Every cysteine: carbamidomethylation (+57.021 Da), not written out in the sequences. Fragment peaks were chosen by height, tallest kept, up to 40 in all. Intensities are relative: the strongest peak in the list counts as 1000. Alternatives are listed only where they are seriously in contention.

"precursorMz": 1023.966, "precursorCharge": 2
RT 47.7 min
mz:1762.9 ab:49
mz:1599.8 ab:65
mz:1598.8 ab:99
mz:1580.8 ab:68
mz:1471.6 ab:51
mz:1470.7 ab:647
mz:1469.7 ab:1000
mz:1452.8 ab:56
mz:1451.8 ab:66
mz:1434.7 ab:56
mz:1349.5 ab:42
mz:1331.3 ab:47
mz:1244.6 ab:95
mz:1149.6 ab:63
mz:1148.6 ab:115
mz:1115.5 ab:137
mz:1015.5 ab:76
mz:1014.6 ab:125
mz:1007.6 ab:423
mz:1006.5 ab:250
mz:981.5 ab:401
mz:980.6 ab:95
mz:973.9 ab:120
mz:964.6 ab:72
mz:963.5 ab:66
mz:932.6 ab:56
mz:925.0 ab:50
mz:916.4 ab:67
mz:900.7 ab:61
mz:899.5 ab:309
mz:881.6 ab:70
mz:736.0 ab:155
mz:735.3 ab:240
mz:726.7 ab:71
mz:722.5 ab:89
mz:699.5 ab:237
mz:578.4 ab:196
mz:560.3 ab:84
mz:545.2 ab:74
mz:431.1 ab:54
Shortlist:
#1 TPSYEPQETDSLGQMETK(+6) | 99%
Modified residues: a heavy SILAC label on K18
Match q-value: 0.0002
Peak annotations: y13 = 1469.7, y13 iso1 = 1470.7, y8 = 899.5, y13++ = 735.3, y6 = 699.5, b5 = 578.4, y10 = 1115.5, y9 = 1014.6, y17++ = 973.9, b10 = 1148.6, y14 = 1598.8, y11 = 1244.6, b5-H2O = 560.3, y17-H2O++ = 964.6, y14-H2O = 1580.8, y13-H2O = 1451.8, y14 iso1 = 1599.8, b10 iso1 = 1149.6, b8 = 932.6, b4-H2O = 431.1, y16++ = 925.0

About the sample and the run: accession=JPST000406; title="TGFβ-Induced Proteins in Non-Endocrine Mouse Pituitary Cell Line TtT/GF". Organism of origin: Mus musculus. Proteins were digested with trypsin. MS used: LTQ Orbitrap. MS2 resolution: low (0.5 m/z tolerance).